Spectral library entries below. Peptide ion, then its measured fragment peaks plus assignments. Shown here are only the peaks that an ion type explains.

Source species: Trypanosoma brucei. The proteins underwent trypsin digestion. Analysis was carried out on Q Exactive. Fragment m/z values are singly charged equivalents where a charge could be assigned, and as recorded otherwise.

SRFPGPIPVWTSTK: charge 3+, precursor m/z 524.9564
120.081 277 imm(F)
129.102 486 y1-H2O+
130.087 160 y1-NH3+
147.113 206 y1+
159.091 101 imm(W)
335.193 52 y3+
436.241 108 y4+
545.284 999 b5+
614.339 143 a6+
622.322 300 y5+
642.335 411 b6+
721.386 115 y6+
727.427 449 a7+
755.421 184 b7+
818.441 847 y7+
Assignment confidence: almost certain, 99%

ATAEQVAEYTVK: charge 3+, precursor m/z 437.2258
101.072 176 imm(Q)
102.056 242 imm(E)
129.103 464 y1-H2O+
130.087 231 y1-NH3+
136.076 999 imm(Y)
145.097 261 a2+
147.113 453 y1+
155.082 197 b2-H2O+
173.092 486 b2+
226.119 239 b3-H2O+
246.181 231 y2+
300.155 121 int VAE
329.146 235 int AEQ
345.175 130 a4+
347.229 228 y3+
373.172 212 b4+
465.198 147 int AEYT
483.219 117 b5-H2O+
501.228 236 b5+
510.294 467 y4+
621.328 148 y5-H2O+
639.337 530 y5+
710.373 743 y6+
Assignment confidence: almost certain, 99%

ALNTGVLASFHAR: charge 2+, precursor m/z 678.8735
110.072 47 imm(H)
120.081 45 imm(F)
157.134 270 a2+
159.077 20 int TG
175.120 125 y1+
185.129 180 b2+
188.104 66 int NT-CO
198.088 46 int NT-H2O
216.099 222 int NT
228.134 56 int LN
246.157 64 y2+
255.110 38 int NTG-H2O
258.144 37 int TGV
273.120 74 int NTG
299.171 86 b3+
366.189 28 y3-NH3+
372.188 42 int NTGV
383.217 81 y3+
400.220 40 b4+
439.231 36 b5-H2O+
457.239 34 b5+
528.314 23 a6+
530.284 80 y4+
538.300 33 b6-H2O+
539.285 75 b6-NH3+
556.305 40 b6+
617.317 299 y5+
652.365 23 b7-NH3+
688.354 571 y6+
783.425 22 y7-H2O+
784.409 26 y7-NH3+
801.438 999 y7+
900.506 250 y8+
957.528 602 y9+
1058.576 298 y10+
1154.605 134 y11-H2O+
1172.617 233 y11+
Assignment confidence: almost certain, 99%

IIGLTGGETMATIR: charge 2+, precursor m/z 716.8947
102.055 63 imm(E)
143.118 90 int IG-CO
171.113 83 int IG
175.119 153 y1+
187.072 52 int GE
187.145 45 int LT-CO
197.129 77 int LT-H2O
199.181 672 a2+
215.140 102 int LT
227.176 267 b2+
254.151 56 int GLT-H2O
272.161 75 int GLT
284.197 550 b3+
385.246 43 int IGLT
389.251 36 y3+
460.290 44 y4+
591.336 65 y5+
692.377 189 y6+
821.422 87 y7+
878.443 171 y8+
935.462 731 y9+
1036.511 999 y10+
1149.597 80 y11+
1188.609 147 y12-H2O+
1206.617 881 y12+
Assignment confidence: almost certain, 99%